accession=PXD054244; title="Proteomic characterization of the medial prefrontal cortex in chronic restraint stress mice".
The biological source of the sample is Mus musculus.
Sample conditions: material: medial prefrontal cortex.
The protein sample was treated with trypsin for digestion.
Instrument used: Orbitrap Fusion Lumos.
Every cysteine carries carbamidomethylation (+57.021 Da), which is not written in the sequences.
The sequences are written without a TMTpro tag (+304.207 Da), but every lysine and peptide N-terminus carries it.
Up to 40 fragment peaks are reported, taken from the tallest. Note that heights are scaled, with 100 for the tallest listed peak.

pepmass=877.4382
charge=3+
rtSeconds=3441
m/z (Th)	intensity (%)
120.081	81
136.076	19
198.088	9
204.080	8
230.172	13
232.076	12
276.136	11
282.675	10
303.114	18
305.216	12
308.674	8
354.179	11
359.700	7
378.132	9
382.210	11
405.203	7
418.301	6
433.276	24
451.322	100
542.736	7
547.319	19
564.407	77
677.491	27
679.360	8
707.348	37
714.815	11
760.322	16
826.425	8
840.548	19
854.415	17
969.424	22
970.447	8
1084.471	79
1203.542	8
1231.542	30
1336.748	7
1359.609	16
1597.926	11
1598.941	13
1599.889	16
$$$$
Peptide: QNCFDDFQCAAEYLIK, firm, 99%
Mods: only the fixed ones; Formula: C104[13C]14H178N24[15N]4O35S2; Mass error: +4.8 ppm; Intensity explained: 77%; Cleavages seen: 11 of 15; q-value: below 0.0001; Protein match: Prolyl endopeptidase (Prep, Q9QUR6); Position in protein: 524-539; Protein's organism: Mus musculus; Observed mass: 2629.293 Da
Annotation: imm. F (120.08), imm. Y (136.08), CA-CO internal (204.08), CA internal (232.08), FQ internal (276.14), CAA internal (303.11), tag ion (305.22), FDD internal (378.13), b1 (433.28), y1 (451.32), b2 (547.32), y2 (564.41), y3 (677.49), a3 (679.36), b3 (707.35), a4 (826.43), y4 (840.55), b4 (854.42), b6 (1084.47), a7 (1203.54), b7 (1231.54), b8 (1359.61)